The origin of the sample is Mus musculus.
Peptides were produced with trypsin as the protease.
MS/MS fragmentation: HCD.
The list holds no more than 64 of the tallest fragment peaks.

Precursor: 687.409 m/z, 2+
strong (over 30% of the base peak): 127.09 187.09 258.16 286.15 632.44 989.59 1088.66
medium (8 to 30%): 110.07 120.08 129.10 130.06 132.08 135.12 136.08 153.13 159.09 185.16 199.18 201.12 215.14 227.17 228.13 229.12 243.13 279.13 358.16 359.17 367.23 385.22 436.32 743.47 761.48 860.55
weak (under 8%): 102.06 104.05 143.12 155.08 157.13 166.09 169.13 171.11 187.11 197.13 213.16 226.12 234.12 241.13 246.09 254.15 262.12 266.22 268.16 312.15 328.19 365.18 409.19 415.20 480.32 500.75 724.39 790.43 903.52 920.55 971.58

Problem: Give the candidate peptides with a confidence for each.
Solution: VWVEVEPVGLLK[+6.0201]
Posterior probability: 0.99

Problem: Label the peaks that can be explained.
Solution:
153.13: y(1)
266.22: y(2)
436.32: y(4)
632.44: y(6)
761.48: y(7)
860.55: y(8)
989.59: y(9)
1088.66: y(10)
286.15: b(2)
385.22: b(3)
135.12: y(1)-H2O
743.47: y(7)-H2O
971.58: y(9)-H2O
258.16: a(2)
143.12: int GL-CO
169.13: int PV-CO
171.11: int GL
197.13: int PV
199.18: int LL-CO
201.12: int VE-CO
227.17: int LL
229.12: int VE
254.15: int PVG
328.19: int VEV
358.16: int EVE
367.23: int PVGL
415.20: int WVE
480.32: int PVGLL
102.06: imm(E)
159.09: imm(W)

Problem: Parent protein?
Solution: Cell surface glycoprotein MUC18 (Mcam, Q8R2Y2), residues 254 to 265.

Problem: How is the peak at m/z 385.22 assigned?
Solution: m/z 385.22 is due to b(3), that is, the first 3 residues (VWV), charge 1+.